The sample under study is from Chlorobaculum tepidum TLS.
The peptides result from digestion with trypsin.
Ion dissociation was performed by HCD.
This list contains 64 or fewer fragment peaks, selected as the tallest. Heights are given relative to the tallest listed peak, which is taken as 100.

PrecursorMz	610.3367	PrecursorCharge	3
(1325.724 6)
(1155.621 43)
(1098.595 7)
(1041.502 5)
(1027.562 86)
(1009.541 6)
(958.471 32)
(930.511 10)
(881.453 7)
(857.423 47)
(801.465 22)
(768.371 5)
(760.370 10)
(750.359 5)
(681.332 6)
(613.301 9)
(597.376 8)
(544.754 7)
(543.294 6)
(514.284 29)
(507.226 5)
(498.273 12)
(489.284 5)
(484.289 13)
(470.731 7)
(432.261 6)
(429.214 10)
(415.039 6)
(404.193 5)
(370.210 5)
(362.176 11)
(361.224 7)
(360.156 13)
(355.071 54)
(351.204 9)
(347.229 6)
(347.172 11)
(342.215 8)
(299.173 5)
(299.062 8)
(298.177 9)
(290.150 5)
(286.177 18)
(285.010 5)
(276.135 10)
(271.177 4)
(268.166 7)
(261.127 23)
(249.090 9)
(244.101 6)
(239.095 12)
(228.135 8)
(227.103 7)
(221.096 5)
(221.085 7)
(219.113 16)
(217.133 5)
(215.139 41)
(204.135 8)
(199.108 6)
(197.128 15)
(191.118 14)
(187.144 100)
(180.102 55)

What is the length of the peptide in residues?
18 residues.

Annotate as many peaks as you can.
347.229 -> y3 +SLK; 484.289 -> y4 +H; 597.376 -> y5 +L; 801.465 -> y7 +GF; 930.511 -> y8 +E; 1027.562 -> y9 +P; 514.284 -> y9^2; 1098.595 -> y10 +A; 1155.621 -> y11 +G; 1325.724 -> y13 +GI; 215.139 -> b2 +TL; 286.177 -> b3 +A; 1009.541 -> y9-H2O; 197.128 -> b2-H2O; 268.166 -> b3-H2O; 543.294 -> b6-H2O; 187.144 -> a2; 191.118 -> internal-AF-CO; 199.108 -> internal-PE-CO; 219.113 -> internal-AF; 227.103 -> internal-PE; 228.135 -> internal-GIG; 276.135 -> internal-FAG; 290.150 -> internal-AFA; 299.173 -> internal-AGIG; 347.172 -> internal-AFAG; 681.332 -> internal-PEGFLH

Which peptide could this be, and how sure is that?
{"TLAFAGIGAPEGFLHSLK": 0.99}
Probably mixed in: IM[+15.9949]TPFDFFGK/2 at m/z 609.80, with 204.135 -> y2; 261.127 -> b2; 351.204 -> y3; 362.176 -> b3; 498.273 -> y4; 613.301 -> y5; 760.370 -> y6; 857.423 -> y7; 958.471 -> y8